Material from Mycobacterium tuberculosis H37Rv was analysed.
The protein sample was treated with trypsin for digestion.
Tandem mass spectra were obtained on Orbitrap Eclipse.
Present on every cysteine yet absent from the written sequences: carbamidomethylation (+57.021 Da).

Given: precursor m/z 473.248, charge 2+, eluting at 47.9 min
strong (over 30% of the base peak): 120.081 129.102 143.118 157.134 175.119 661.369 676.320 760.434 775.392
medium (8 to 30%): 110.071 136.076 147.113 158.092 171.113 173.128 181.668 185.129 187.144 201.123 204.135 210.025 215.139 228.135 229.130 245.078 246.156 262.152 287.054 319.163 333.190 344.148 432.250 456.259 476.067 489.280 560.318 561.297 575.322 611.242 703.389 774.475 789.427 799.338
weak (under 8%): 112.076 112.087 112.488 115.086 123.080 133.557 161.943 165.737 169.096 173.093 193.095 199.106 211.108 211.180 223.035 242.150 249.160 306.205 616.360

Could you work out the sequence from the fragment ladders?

The precursor m/z of 473.248 at charge 2+ translates to a neutral mass of 944.481 Da.

y series read C-terminus first; origin at water plus a proton (19.018):
y1 147.113: +128.095 = K
y2 204.135: +57.022 = G
y3 319.163: +115.028 = D
y4 432.250: +113.087 = L/I
y5 561.297: +129.047 = E
y6 676.320: +115.023 = D
y7 775.392: +99.072 = V
Going from the last y ion to the whole peptide (MH+): 170.10 = a mass that would fit A + V, or G + L/I

Combined: (170.10 Da)VDELDGK. These steps give only the mass of each gap. Each L may be isoleucine.

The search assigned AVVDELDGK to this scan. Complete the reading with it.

AV weighs 170.106, for the gap of 170.10.
The whole peptide comes to 944.481 Da, against 944.481 measured.

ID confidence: near certain, 99%
Annotation: y1-H2O 129.102, a2 143.118, y1 147.113, b2 171.113, y2 204.135, y3 319.163, VDE internal 344.148, y4 432.250, y5 561.297, y6 676.320, y7 775.392